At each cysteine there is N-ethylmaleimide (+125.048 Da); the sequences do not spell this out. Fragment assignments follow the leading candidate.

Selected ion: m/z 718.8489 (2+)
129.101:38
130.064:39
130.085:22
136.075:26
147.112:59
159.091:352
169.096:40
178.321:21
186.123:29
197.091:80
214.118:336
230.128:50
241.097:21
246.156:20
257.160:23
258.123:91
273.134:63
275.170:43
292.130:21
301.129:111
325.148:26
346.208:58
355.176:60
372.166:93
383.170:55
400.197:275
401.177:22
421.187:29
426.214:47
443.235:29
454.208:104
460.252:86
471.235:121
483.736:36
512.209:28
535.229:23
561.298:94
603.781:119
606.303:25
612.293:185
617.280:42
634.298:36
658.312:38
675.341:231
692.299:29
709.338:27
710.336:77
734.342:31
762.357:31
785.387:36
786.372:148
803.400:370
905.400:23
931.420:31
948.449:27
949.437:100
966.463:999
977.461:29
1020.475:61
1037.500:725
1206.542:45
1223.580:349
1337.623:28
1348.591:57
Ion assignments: 129.101 is y1-18, 130.085 is y1-17, 136.075 is imm(Y), 147.112 is y1, 159.091 is imm(W), 186.123 is a2, 197.091 is b2-17, 214.118 is b2, 230.128 is internal WA-28, 257.160 is y2-18, 258.123 is internal WA, 273.134 is internal NW-28, 275.170 is y2, 292.130 is internal YQ, 301.129 is internal NW, 346.208 is y3, 372.166 is internal NWA, 383.170 is b3-17, 400.197 is b3, 401.177 is internal NTNA, 421.187 is internal WAY, 454.208 is b4-17, 460.252 is y4, 471.235 is b4, 483.736 is y8^2, 535.229 is internal NWAY, 561.298 is y5, 603.781 is y10-17^2, 606.303 is a5, 612.293 is y10^2, 634.298 is b5, 658.312 is y6-17, 675.341 is y6, 710.336 is parent-17^2, 762.357 is b6, 785.387 is y7-18, 786.372 is y7-17, 803.400 is y7, 948.449 is y8-18, 949.437 is y8-17, 966.463 is y8, 1020.475 is y9-17, 1037.500 is y9, 1206.542 is y10-17, 1223.580 is y10, 1337.623 is y11
Putative peptide: VNWAYQNTNAQK (confidence 0.99)
Precursor error: -0.8 ppm
Intensity explained: 91%
Observed mass: 1435.683 Da

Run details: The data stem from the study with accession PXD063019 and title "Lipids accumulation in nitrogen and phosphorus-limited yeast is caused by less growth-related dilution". The study covers Yarrowia lipolytica and Rhodotorula toruloides. Conditions of this sample: strain: IFO0880; material: cells; method: label-free data-dependent acquisition, Orbitrap Fusion Lumos. Proteolytic enzyme: trypsin. Fragmentation = HCD.